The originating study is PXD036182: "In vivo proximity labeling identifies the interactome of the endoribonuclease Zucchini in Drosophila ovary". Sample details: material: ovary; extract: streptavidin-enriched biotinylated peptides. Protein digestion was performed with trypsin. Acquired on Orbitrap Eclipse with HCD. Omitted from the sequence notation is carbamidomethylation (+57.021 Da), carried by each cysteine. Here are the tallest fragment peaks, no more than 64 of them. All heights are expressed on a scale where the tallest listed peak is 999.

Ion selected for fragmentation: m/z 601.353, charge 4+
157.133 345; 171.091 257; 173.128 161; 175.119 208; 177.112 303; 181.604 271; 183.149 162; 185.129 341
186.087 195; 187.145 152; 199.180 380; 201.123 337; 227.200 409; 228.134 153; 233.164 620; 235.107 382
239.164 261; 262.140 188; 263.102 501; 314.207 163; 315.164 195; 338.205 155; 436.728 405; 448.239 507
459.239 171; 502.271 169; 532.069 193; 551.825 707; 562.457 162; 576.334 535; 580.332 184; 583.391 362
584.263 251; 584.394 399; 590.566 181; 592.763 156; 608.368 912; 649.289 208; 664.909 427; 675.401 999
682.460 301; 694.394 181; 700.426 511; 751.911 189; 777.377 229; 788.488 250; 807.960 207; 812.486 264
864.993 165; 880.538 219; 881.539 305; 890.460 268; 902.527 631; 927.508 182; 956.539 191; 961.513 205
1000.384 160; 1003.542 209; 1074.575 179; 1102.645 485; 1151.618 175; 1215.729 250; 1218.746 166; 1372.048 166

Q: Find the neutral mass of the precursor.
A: Neutral mass = 4 × (m/z − 1.00728) = 2401.383 Da.

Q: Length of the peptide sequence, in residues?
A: 21 residues long.

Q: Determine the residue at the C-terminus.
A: K (lysine).

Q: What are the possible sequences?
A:
1. FDEKEKLLAILSLNIVKSVDK: secure

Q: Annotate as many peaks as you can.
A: 262.140 y_2; 448.239 y_4; 576.334 y_5; 675.401 y_6; 338.205 y_6++; 788.488 y_7; 902.527 y_8; 1102.645 y_10; 551.825 y_10++; 1215.729 y_11; 608.368 y_11++; 664.909 y_12++; 700.426 y_13++; 263.102 b_2; 777.377 b_6; 890.460 b_7; 1003.542 b_8; 502.271 b_8++; 1074.575 b_9; 694.394 b_12++; 807.960 b_14++; 436.728 b_7-H2O++; 235.107 a_2; 157.133 int. LA-CO; 173.128 int. LS-CO; 185.129 int. LA; 201.123 int. LS; 228.134 int. LN; 314.207 int. ILS; 315.164 int. SLN

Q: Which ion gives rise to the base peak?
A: The peak at m/z 675.401 is the ion y_6, which here means the last 6 residues (VKSVDK), charge 1+.

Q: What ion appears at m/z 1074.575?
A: The peak at m/z 1074.575 belongs to b_9, i.e. the first 9 residues (FDEKEKLLA), charge 1+.